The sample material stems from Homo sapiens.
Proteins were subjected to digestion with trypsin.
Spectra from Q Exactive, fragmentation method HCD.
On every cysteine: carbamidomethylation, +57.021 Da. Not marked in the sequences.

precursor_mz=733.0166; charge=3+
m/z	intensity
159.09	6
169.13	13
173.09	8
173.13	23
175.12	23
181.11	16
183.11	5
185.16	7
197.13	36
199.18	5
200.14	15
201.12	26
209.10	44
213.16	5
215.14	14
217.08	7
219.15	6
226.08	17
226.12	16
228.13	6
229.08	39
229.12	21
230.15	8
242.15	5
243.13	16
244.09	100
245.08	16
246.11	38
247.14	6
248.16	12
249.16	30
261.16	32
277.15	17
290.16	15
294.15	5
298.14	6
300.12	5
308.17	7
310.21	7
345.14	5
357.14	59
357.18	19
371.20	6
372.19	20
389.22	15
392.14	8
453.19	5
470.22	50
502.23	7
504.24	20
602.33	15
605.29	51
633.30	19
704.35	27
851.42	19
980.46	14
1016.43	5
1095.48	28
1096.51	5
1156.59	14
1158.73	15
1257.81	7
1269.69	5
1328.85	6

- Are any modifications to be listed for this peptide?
  Yes, this peptide has acetylation on the N-terminus.

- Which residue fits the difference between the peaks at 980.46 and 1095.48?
  Observed 115.02, residue mass 115.03, matched to aspartate (D).

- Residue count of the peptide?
  It has 18 residues.

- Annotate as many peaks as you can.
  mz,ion
261.16,y2 +NK
389.22,y3 +Q
504.24,y4 +D
605.29,y5 +T
704.35,y6 +V
851.42,y7 +F
980.46,y8 +E
1095.48,y9 +D
229.08,b2 +[+42.0106]-AD
357.14,b3 +Q
470.22,b4 +L
633.30,b5 +Y
371.20,y3-H2O
372.19,y3-NH3
294.15,y5-H2O^2+
453.19,b4-NH3
345.14,int. TDQ
357.18,int. DQL
392.14,int. DEF

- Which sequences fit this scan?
  [+42.0106]-ADQLYLENIDEFVTDQNK
Posterior probability: 0.99

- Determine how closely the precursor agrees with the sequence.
  The calculated m/z equals 733.0147; accordingly, the error equals +2.6 ppm.

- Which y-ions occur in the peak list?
  y2, y3, y4, y5, y6, y7, y8 and y9.